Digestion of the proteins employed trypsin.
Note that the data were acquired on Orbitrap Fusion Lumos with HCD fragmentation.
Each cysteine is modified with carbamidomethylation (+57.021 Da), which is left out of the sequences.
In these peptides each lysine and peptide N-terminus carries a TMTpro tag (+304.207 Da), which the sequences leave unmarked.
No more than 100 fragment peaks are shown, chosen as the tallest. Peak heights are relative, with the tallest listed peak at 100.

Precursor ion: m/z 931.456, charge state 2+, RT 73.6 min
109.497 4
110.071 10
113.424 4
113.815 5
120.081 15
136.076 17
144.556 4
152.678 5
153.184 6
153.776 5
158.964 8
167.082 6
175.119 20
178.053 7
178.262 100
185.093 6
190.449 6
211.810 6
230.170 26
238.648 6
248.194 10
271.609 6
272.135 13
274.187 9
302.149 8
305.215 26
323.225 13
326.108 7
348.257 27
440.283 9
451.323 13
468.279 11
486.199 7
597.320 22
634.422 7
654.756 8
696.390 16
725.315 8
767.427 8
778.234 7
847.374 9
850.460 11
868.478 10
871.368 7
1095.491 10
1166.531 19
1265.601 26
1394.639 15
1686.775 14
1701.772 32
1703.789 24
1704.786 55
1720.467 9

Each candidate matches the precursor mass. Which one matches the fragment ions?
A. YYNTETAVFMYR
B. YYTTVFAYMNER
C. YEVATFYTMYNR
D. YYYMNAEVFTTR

Pick C, YEVATFYTMYNR. How many b and y ions does each candidate match? 3 for A, 3 for B, 11 for C and 3 for D.

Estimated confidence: 0.99
Marked peaks: [(120.081, "F immonium"), (136.076, "Y immonium"), (175.119, "y1"), (272.135, "y2-NH3"), (305.215, "whole tag"), (440.283, "a1"), (468.279, "b1"), (597.320, "b2"), (696.390, "b3"), (767.427, "b4"), (847.374, "y6"), (850.460, "b5-H2O"), (868.478, "b5"), (1095.491, "y8"), (1166.531, "y9"), (1265.601, "y10"), (1394.639, "y11")]